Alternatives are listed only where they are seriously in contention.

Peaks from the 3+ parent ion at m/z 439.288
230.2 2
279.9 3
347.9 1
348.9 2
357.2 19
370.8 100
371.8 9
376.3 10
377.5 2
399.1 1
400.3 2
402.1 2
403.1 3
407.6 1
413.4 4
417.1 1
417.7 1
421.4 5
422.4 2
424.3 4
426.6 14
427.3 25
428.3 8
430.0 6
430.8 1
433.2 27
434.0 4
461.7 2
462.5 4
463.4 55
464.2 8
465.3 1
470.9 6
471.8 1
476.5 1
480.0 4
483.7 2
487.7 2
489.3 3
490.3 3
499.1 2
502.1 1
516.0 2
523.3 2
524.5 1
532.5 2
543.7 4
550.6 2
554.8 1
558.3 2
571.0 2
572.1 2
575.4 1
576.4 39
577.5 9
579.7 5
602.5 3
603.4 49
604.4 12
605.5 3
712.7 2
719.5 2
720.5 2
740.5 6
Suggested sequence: (tmt)-FLIHLSK(tmt)
Estimated confidence: confident
Modified residues: a TMT 6/10/11-plex tag on the N-terminus and a TMT 6/10/11-plex tag on K7
Formula: C58[13C]8H108N12[15N]2O13
Calculated monoisotopic mass: 1314.8429 Da
Explained intensity: 72%
Cleavages seen: 5 of 6
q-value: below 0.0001
Protein's organism: Homo sapiens
Residues the ladder does not order: F1-L2
Peak annotations: b(4) 2+ (370.8), y(2) (463.4), b(3) (603.4), y(3) (576.4), p-H2O 3+ (433.2), b(5) 2+ (427.3), y(4) 2+ (357.2), b(3) 13C (604.4), y(1) (376.3), y(3) 13C (577.5), y(2) 13C (464.2), b(4) (740.5), b(2) (490.3), y(1) 13C (377.5)

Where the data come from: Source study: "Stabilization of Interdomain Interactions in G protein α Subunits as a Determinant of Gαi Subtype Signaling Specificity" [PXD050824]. The sample was taken from Homo sapiens. The digest was prepared with trypsin. MS/MS on Orbitrap Fusion, fragmentation by CID. Expect fragment mass errors of up to 0.5 m/z.